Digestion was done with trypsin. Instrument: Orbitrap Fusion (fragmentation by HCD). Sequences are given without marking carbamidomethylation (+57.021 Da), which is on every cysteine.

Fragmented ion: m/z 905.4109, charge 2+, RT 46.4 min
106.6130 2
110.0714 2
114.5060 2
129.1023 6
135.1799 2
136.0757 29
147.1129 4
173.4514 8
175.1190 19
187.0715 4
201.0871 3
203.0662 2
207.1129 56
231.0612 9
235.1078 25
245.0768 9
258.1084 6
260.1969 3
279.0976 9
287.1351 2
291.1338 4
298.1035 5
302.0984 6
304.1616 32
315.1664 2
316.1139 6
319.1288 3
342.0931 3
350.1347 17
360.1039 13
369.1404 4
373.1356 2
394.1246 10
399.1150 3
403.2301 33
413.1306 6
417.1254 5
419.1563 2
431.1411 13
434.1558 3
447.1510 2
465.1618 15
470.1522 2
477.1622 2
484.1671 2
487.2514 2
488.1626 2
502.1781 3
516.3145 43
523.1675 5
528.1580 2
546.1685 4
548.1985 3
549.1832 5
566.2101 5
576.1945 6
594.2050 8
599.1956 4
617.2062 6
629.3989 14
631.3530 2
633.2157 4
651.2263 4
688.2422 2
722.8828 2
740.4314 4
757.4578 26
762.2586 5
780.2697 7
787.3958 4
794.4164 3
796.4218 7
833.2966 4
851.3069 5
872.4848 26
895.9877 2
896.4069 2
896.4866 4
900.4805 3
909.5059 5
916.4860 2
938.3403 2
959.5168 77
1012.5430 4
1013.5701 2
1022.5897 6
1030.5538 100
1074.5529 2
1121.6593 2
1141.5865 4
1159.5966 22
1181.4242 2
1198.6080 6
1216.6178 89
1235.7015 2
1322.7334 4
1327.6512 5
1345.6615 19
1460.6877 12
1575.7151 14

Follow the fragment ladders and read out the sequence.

With a charge of 2+, the precursor at m/z 905.4109 amounts to 1808.807 Da as a neutral molecule.

y ions, from the C-terminus, starting at water plus a proton (19.018):
y1 175.1190: +156.1012 = R
y2 304.1616: +129.0426 = E
y3 403.2301: +99.0685 = V
y4 516.3145: +113.0844 = L/I
y5 629.3989: +113.0844 = L/I
y6 757.4578: +128.0589 = Q
y7 872.4848: +115.0270 = D
y8 959.5168: +87.0320 = S
y9 1030.5538: +71.0370 = A
y10 1159.5966: +129.0428 = E
y11 1216.6178: +57.0212 = G
y12 1345.6615: +129.0437 = E
y13 1460.6877: +115.0262 = D
y14 1575.7151: +115.0274 = D
Remainder from the last y ion to MH+: 234.10 = maybe A + Y, or F + S, or H + P; order not shown

In the b series, reading runs from the N-terminus and begins at a proton (1.007):
b2 235.1078: +234.1005 = maybe A + Y, or F + S, or H + P; order not shown
b3 350.1347: +115.0269 = D
b4 465.1618: +115.0271 = D
b5 594.2050: +129.0432 = E
b6 651.2263: +57.0213 = G
b7 780.2697: +129.0434 = E
b8 851.3069: +71.0372 = A
b9 938.3403: +87.0334 = S
b11 1181.4242: +243.0839 = maybe D + Q, or E + N, or G + W; order not shown

These steps get as far as <234.1005>DDEGEASDQLLVER, leaving the gaps open. Read L as L or I.

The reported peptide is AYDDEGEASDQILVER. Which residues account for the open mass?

Gap 234.1005 -> AY (234.100)
The whole peptide comes to 1808.806 Da, against 1808.807 measured.

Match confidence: 99%
Matched peaks:
immonium Y: 136.0757
y1: 175.1190
int. EG: 187.0715
int. EA: 201.0871
int. SD: 203.0662
a2: 207.1129
int. DD: 231.0612
b2: 235.1078
int. DE: 245.0768
int. GEA: 258.1084
int. YD: 279.0976
y2-NH3: 287.1351
int. EGE-H2O: 298.1035
int. DEG: 302.0984
y2: 304.1616
int. EGE: 316.1139
int. DDE-H2O: 342.0931
b3: 350.1347
int. DDE: 360.1039
int. YDD: 394.1246
y3: 403.2301
int. DDEG: 417.1254
int. DEGE: 431.1411
b4-H2O: 447.1510
b4: 465.1618
y4: 516.3145
int. YDDE: 523.1675
a5: 566.2101
b5-H2O: 576.1945
b5: 594.2050
y5: 629.3989
b6-H2O: 633.2157
b6: 651.2263
y6-NH3: 740.4314
y6: 757.4578
b7-H2O: 762.2586
b7: 780.2697
b8-H2O: 833.2966
b8: 851.3069
y7: 872.4848
prec-H2O++: 896.4069
b9: 938.3403
y8: 959.5168
y9-H2O: 1012.5430
y9: 1030.5538
y10-H2O: 1141.5865
y10: 1159.5966
b11: 1181.4242
y11-H2O: 1198.6080
y11: 1216.6178
y12-H2O: 1327.6512
y12: 1345.6615
y13: 1460.6877
y14: 1575.7151